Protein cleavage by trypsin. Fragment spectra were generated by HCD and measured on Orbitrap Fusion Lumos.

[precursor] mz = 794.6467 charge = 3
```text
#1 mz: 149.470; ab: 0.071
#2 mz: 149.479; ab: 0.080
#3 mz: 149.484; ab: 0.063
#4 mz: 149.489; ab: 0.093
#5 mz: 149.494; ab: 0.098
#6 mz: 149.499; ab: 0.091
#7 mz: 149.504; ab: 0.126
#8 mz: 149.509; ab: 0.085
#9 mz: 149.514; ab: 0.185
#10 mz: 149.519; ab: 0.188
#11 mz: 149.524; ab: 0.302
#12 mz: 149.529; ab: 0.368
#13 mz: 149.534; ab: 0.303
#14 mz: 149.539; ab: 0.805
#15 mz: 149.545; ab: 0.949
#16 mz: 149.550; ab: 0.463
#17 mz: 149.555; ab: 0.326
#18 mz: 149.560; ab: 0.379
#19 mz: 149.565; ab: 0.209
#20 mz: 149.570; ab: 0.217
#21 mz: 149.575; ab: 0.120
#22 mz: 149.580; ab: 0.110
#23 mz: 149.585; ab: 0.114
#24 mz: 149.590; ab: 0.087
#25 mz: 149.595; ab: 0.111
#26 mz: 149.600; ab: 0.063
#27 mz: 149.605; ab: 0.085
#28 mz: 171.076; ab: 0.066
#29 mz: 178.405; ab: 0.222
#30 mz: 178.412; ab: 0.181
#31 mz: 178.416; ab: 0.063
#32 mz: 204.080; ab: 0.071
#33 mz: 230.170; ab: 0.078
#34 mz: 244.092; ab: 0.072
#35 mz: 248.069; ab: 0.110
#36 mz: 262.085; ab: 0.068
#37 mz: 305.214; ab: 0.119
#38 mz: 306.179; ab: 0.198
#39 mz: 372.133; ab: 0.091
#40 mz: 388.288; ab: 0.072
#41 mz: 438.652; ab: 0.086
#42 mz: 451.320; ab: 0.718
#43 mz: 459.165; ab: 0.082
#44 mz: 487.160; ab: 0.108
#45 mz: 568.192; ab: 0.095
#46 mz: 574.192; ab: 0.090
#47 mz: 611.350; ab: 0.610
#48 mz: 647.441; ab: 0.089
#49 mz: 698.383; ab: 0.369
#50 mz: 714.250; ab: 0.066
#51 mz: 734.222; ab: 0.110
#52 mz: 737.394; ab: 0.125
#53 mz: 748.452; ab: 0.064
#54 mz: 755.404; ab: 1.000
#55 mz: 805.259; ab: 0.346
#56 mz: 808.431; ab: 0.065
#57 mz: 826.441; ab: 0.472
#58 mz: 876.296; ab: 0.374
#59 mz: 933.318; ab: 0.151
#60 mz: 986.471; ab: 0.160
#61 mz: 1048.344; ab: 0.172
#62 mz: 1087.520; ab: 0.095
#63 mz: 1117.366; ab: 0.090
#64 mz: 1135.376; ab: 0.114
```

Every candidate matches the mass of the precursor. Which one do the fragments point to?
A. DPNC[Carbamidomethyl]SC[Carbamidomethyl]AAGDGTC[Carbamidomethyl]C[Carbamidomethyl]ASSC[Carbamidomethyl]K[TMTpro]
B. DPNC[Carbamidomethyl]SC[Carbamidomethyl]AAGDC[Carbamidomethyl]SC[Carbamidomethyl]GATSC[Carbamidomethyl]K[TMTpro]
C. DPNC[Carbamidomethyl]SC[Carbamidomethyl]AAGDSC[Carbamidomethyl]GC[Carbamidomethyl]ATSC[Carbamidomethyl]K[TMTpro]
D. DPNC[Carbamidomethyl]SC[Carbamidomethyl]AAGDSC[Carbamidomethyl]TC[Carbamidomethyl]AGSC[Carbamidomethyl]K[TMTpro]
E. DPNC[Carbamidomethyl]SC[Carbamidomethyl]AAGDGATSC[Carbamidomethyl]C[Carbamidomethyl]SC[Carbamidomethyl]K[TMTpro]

D, sequence DPNC[Carbamidomethyl]SC[Carbamidomethyl]AAGDSC[Carbamidomethyl]TC[Carbamidomethyl]AGSC[Carbamidomethyl]K[TMTpro]. Tally of matched b and y ions: 11 for A, 12 for B, 13 for C, 16 for D and 11 for E.

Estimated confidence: 0.99
Fragment matches:
451.32 → y1 +K[TMTpro]
611.35 → y2 +C[Carbamidomethyl]
306.18 → y2^2+
698.38 → y3 +S
755.40 → y4 +G
826.44 → y5 +A
986.47 → y6 +C[Carbamidomethyl]
1087.52 → y7 +T
487.16 → b4
574.19 → b5 +S
734.22 → b6 +C[Carbamidomethyl]
805.26 → b7 +A
876.30 → b8 +A
933.32 → b9 +G
1048.34 → b10 +D
1135.38 → b11 +S
737.39 → y4-18
808.43 → y5-18
1117.37 → b11-18
459.17 → a4
244.09 → int(AGD)
248.07 → int(C[Carbamidomethyl]S)
262.09 → int(C[Carbamidomethyl]T)
372.13 → int(PNC[Carbamidomethyl])
305.21 → tag ion